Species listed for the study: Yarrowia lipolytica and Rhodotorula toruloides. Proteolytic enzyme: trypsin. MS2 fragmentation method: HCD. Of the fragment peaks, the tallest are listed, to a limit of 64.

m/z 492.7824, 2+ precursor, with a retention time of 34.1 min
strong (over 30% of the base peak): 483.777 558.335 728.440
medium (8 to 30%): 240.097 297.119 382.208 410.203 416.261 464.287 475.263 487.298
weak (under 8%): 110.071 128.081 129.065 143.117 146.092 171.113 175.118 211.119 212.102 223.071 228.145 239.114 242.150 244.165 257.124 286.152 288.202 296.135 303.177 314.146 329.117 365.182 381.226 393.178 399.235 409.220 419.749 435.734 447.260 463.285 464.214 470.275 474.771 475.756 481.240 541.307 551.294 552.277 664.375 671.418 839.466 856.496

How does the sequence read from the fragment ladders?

Precursor m/z = 492.7824, charge = 2+, neutral mass = 983.550 Da.

From a start of water plus a proton (19.018), the y ions read from the C-terminal end:
y1 175.118: +156.100 = R
y2 303.177: +128.059 = Q
y3 416.261: +113.084 = L/I
y4 487.298: +71.037 = A
y5 558.335: +71.037 = A
y6 671.418: +113.083 = L/I
y7 728.440: +57.022 = G
y8 856.496: +128.056 = Q
From: last y ion; to: whole peptide (MH+); difference: 128.06 = Q

Beginning at a proton (1.007), read the b ions from the N-terminus:
b2 257.124: +256.117 = perhaps Q + Q
b3 314.146: +57.022 = G

The matched sequence, QQGLAALQR, has a theoretical mass of 983.551 Da. Caveat: nothing in these steps tells L from I.

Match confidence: confident, 99%
Peak annotations: 143.117 is int(GL-CO); 171.113 is int(GL); 175.118 is y1; 239.114 is b2-H2O; 240.097 is b2-NH3; 242.150 is int(LQ); 257.124 is b2; 286.152 is a3; 296.135 is b3-H2O; 297.119 is b3-NH3; 303.177 is y2; 314.146 is b3; 399.235 is y3-NH3; 409.220 is b4-H2O; 410.203 is b4-NH3; 416.261 is y3; 470.275 is y4-NH3; 481.240 is b5-NH3; 483.777 is precursor-H2O++; 487.298 is y4; 541.307 is y5-NH3; 551.294 is b6-H2O; 552.277 is b6-NH3; 558.335 is y5; 664.375 is b7-H2O; 671.418 is y6; 728.440 is y7; 839.466 is y8-NH3; 856.496 is y8